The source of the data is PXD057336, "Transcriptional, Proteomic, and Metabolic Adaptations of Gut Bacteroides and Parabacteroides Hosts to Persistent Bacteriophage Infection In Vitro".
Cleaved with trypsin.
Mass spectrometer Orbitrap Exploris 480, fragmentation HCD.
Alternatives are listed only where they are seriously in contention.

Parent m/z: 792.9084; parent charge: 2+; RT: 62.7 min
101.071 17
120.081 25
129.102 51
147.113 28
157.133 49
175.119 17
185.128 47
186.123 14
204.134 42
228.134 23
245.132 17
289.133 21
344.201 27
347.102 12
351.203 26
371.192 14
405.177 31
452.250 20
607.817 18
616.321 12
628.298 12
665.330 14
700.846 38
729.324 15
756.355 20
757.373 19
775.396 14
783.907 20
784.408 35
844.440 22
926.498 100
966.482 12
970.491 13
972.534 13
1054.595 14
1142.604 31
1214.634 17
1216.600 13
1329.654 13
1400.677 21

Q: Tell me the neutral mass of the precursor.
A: The neutral mass is 1583.802 Da, from (m/z − 1.00728) × 2.

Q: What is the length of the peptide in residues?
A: Peptide length = 14 residues.

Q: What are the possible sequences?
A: ALADC[+57.0215]KPYTLTFGK - 0.99

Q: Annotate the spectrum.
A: 147.11 -> y1; 204.13 -> y2; 351.20 -> y3; 452.25 -> y4; 926.50 -> y8; 1054.60 -> y9; 1214.63 -> y10; 607.82 -> y10^2; 1329.65 -> y11; 665.33 -> y11^2; 1400.68 -> y12; 700.85 -> y12^2; 185.13 -> b2; 371.19 -> b4; 129.10 -> y1-18; 186.12 -> y2-18; 1216.60 -> b11-18; 157.13 -> a2; 783.91 -> parent-18^2; 289.13 -> int(C[+57.0215]K); 347.10 -> int(ADC[+57.0215]); 120.08 -> imm F; 784.41 -> parent-18^2 iso1

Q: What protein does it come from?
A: tRNA modification GTPase MnmE (mnmE_2, A0A6N2XE10, Bacteroides intestinalis), residues 58 to 71 (other genes whose proteins hold it: 1).